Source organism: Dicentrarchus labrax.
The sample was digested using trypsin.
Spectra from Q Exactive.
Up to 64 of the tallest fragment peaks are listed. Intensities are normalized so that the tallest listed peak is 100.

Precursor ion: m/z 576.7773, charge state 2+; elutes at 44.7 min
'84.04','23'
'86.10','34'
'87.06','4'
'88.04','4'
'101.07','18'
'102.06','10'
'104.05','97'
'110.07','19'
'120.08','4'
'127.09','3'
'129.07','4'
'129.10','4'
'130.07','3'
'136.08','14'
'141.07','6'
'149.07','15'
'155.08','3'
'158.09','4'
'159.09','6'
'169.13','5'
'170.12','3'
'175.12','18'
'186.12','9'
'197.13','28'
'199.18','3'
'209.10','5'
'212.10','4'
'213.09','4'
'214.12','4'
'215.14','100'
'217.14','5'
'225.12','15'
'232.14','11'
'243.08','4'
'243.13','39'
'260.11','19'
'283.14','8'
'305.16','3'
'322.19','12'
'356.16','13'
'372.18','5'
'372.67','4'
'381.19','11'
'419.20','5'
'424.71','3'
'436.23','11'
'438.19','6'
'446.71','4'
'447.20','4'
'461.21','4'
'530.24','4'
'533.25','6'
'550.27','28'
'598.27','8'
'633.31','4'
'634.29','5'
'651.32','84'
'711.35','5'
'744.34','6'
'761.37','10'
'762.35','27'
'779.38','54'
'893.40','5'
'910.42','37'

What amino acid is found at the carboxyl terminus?
Arginine [R].

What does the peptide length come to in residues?
9 residues.

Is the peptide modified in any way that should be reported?
No reportable modification.

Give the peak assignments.
175.12,y1 +R
322.19,y2 +F
436.23,y3 +N
550.27,y4 +N
651.32,y5 +T
779.38,y6 +Q
910.42,y7 +M
243.13,b2 +EL
158.09,y1-NH3
305.16,y2-NH3
419.20,y3-NH3
533.25,y4-NH3
633.31,y5-H2O
634.29,y5-NH3
761.37,y6-H2O
762.35,y6-NH3
381.19,y6-H2O++
893.40,y7-NH3
446.71,y7-H2O++
447.20,y7-NH3++
225.12,b2-H2O
356.16,b3-H2O
102.06,a1
215.14,a2
260.11,internal MQ
84.04,E-H2O immonium
86.10,L/I immonium
87.06,N immonium
101.07,Q immonium
104.05,M immonium
120.08,F immonium

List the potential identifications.
1. ELMQTNNFR (very strong, 99%)